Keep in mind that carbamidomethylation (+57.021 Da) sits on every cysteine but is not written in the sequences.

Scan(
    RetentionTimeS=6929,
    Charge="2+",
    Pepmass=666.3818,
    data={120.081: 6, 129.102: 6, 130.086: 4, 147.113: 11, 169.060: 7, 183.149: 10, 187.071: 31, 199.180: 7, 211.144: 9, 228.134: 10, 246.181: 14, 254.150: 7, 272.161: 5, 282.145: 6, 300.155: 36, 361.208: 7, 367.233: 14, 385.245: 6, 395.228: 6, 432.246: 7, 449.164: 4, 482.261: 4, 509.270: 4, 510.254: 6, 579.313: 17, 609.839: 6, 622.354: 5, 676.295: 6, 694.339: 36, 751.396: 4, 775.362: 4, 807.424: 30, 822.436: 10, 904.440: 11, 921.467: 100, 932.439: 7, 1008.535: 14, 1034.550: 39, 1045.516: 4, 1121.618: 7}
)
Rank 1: LPLSVASVVDGFK
ID confidence: 99%
Modifications: none; Elemental formula: C62H102N14O18; Monoisotopic mass: 1330.7497 Da; Backbone bonds with an ion: 6 of 12; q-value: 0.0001; Measured neutral mass: 1330.749 Da
Identified fragments:
- 120.081: imm(F)
- 129.102: y1-H2O
- 130.086: y1-NH3
- 147.113: y1
- 183.149: a2
- 211.144: b2
- 609.839: y12++
- 751.396: y7
- 822.436: y8
- 1008.535: y10
- 1121.618: y11
Likely interfering peptide: EGLINLDFADVK, charge 2, m/z 667.35; its peaks: b2 187.071, y2 246.181, b3 300.155, y3 361.208, y4 432.246, y5 579.313, y6 694.339, y7 807.424, y8 921.467, y9 1034.550

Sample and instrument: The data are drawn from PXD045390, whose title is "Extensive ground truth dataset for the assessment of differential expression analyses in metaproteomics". Proteolysis was carried out with trypsin. The instrument in this experiment was Orbitrap Exploris 480; ions were fragmented by HCD.